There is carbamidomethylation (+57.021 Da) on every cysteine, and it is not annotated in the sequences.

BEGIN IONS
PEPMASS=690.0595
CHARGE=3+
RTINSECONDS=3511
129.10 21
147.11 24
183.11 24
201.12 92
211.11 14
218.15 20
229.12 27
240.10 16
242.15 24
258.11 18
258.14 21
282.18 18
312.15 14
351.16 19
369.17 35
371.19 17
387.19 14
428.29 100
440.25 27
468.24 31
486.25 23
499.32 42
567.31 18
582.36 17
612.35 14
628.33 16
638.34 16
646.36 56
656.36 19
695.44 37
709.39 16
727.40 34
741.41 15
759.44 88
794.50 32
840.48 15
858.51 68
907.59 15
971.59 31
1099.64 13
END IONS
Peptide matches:
- EVTGVVAALEQLVLM(ox)APLAK (confidence 99%)
Modified residues: oxidation on M15
Elemental formula: C93H162N22O28S
Calculated mass: 2067.1650 Da
Matched intensity: 90%
Bond coverage: 15 of 19
Taxon: Homo sapiens
Observed mass: 2067.157 Da
Interpreted peaks:
y(4): 428.29
a(2): 201.12
y(7): 759.44
y(8): 858.51
y(6): 646.36
y(5): 499.32
y(7)-CH4SO: 695.44
b(4)-H2O: 369.17
b(8): 727.40
y(8)-CH4SO: 794.50
b(5)-H2O: 468.24
y(9): 971.59
b(2): 229.12
y(1): 147.11
internal QL: 242.15
b(5): 486.25
y(1)-H2O: 129.10
internal VTG: 258.14
y(2): 218.15
b(7): 656.36
b(6)-H2O: 567.31
internal APL: 282.18
internal EQ: 258.11
internal LEQ: 371.19
y(6)-CH4SO: 582.36
b(7)-H2O: 638.34
b(8)-H2O: 709.39
internal EQ-H2O: 240.10
b(9): 840.48
y(9)-CH4SO: 907.59
b(2)-H2O: 211.11
b(4): 387.19
b(3)-H2O: 312.15
y(10): 1099.64

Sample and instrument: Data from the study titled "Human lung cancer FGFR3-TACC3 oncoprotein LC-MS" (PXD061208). The sample is from Homo sapiens. The study looks for interaction partners that may mediate oncogenesis driven by the FGFR3-TACC3 fusion in lung cancer. FLAG immunoprecipitates from A549 cells expressing FGFR3 or one of two FGFR3-TACC3 fusion variants (FTS, FTL) were analysed by label-free quantitative proteomics. Experimental condition: strain: A549; material: cell lysate immunoprecipitate; extract: anti-FLAG immunoprecipitation. Proteins were proteolysed with trypsin. Data were collected with HCD fragmentation on Orbitrap Exploris 480.